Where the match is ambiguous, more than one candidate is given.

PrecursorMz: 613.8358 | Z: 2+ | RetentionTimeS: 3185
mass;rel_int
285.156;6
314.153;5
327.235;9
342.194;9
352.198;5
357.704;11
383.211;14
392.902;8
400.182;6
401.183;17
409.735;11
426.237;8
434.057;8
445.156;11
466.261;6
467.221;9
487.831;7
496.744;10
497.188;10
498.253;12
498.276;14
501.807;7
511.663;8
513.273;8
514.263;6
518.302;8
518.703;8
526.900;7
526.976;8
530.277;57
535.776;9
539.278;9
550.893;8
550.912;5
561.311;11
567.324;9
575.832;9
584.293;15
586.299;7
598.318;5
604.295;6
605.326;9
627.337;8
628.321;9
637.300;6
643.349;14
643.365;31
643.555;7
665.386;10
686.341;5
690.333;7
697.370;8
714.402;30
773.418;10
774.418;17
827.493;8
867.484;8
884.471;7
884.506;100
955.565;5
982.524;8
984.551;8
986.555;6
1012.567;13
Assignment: DVQGLALFHAR, firm, 99%
Theoretical neutral mass: 1225.6568 Da
Precursor mass error: +0.2 ppm
Matched intensity: 46%
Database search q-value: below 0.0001
Protein: phospholipase A2 (PLA2G3, E1BEM2)
Residues: 51-61
Taxon: Bos taurus
Precursor neutral mass: 1225.657 Da
Residues the ladder does not order: D1-V2, H9-R11
Matched peaks:
285.156  internal VQG
357.704  y6(2+)
383.211  y3
400.182  b4
498.276  y9-17(2+)
513.273  b5
530.277  y4
584.293  b6
605.326  precursor-17(2+)
643.365  y5
697.370  y6-17
714.402  y6
827.493  y7
867.484  y8-17
884.506  y8
1012.567  y9

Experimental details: The analysed material came from Bos taurus. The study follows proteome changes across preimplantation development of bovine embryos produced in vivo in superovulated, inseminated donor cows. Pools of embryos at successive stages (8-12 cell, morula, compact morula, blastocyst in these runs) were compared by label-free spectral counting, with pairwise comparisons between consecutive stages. The sample: strain: Holstein (donor dams); material: pooled embryos; setting: developed in vivo; time: blastocyst. Proteolysis was carried out with trypsin. Acquired on timsTOF Pro.